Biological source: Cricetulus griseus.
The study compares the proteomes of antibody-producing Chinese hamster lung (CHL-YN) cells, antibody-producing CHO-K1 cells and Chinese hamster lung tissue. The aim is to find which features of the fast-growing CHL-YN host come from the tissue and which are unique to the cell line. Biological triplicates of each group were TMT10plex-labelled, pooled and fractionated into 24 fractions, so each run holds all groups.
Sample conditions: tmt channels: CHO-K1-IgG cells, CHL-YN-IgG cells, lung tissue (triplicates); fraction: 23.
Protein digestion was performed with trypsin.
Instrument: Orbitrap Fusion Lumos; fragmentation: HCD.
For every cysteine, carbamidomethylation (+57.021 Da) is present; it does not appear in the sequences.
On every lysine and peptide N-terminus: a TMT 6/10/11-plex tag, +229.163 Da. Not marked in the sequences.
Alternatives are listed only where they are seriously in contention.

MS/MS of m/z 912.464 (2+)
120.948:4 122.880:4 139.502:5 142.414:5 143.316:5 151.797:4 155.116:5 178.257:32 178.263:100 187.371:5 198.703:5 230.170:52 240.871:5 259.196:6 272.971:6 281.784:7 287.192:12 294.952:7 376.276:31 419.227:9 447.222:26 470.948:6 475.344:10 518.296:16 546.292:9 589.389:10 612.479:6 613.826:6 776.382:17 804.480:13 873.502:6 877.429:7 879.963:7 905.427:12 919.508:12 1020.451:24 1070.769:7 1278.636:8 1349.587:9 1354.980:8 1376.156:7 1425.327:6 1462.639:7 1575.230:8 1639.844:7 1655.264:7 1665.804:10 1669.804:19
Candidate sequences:
  GCVTEEDNTNVK (very strong, 99%)
PTMs: only the fixed ones | Formula: C69[13C]8H128N18[15N]2O28S | Calculated mass: 1822.9137 Da | Bond coverage: 9 of 11
Annotated peaks:
230.170  whole tag
259.196  a1
287.192  b1
376.276  y1
419.227  a2
447.222  b2
475.344  y2
518.296  a3
546.292  b3
589.389  y3
776.382  b5
804.480  y5
877.429  a6
905.427  b6
919.508  y6
1020.451  b7
1278.636  y9
1349.587  b10